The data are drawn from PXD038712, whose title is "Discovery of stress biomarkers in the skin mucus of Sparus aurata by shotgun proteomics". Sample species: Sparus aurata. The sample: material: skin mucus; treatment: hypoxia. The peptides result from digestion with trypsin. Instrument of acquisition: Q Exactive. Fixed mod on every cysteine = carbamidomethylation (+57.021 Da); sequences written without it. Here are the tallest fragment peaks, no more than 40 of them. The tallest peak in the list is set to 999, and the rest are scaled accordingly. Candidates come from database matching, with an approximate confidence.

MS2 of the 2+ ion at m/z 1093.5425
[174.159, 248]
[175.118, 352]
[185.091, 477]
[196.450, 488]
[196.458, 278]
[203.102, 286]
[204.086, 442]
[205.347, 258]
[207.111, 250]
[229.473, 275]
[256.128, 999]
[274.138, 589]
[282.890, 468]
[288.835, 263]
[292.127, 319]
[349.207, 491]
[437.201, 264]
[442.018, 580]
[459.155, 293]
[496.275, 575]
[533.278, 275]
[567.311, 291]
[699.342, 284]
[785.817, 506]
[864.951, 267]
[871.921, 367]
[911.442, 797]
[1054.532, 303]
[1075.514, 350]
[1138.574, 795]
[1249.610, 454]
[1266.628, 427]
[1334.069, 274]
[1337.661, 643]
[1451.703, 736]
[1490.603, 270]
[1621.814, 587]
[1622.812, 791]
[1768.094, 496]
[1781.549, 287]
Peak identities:
y3 349.207
y4 496.275
y5 567.311
y8 911.442
y10 1138.574
y11 1266.628
y12 1337.661
y13 1451.703
y15 1621.814
b2 203.102
b3 274.138
b4 437.201
y11-NH3 1249.610
b2-H2O 185.091
b3-H2O 256.128
internal YQ 292.127
y15 isotope 1622.812
Peptide: TTAYQGLNAQNITNEAFTTK
Estimated confidence: 99%
Elemental formula: C94H148N26O34
Monoisotopic mass: 2185.0651 Da
Precursor error: +2.4 ppm
Taxon: Sparus aurata
Residues the ladder does not order: G6-L7, N11-I12, T13-E15, T18-K20